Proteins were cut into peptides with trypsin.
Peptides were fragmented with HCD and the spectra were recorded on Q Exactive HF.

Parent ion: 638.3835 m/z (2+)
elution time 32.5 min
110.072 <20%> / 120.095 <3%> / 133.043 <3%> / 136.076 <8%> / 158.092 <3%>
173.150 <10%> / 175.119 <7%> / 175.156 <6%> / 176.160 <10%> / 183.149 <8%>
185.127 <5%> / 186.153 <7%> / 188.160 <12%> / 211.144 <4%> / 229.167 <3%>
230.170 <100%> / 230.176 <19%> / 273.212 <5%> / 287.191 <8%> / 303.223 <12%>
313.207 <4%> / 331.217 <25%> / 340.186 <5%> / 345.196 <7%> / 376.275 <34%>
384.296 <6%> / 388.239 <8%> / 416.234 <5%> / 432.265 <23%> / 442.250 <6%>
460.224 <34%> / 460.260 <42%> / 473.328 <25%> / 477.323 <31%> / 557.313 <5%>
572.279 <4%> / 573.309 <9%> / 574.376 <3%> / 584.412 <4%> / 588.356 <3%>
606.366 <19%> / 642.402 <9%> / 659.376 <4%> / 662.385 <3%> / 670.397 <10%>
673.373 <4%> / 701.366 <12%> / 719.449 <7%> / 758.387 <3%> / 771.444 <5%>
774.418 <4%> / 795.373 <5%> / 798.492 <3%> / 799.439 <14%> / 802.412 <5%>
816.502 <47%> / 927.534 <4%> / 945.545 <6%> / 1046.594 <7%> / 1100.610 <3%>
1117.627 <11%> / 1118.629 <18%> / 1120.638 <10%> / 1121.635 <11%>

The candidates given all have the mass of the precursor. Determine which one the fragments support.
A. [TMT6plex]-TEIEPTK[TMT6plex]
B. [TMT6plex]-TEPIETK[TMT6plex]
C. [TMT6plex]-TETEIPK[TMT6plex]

The answer is B, [TMT6plex]-TEPIETK[TMT6plex].

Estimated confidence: very high
Matched peaks:
y1 +K[TMT6plex] 376.275
y2 +T 477.323
y3 +E 606.366
y4 +I 719.449
y5 +P 816.502
y6 +E 945.545
b1 +[TMT6plex]-T 331.217
b2 +E 460.260
b3 +P 557.313
b4 +I 670.397
b5 +E 799.439
y3-18 588.356
y5-18 798.492
y6-18 927.534
b2-18 442.250
a1 303.223
a2 432.265
a4 642.402
a5 771.444
internal EPI 340.186
intact tag 230.170
Probable co-eluting peptide: [TMT6plex]-DDIQTPK[TMT6plex] (2+), giving b2 460.224, y2 473.328, b3 573.309, y3 574.376, b4 701.366, b5 802.412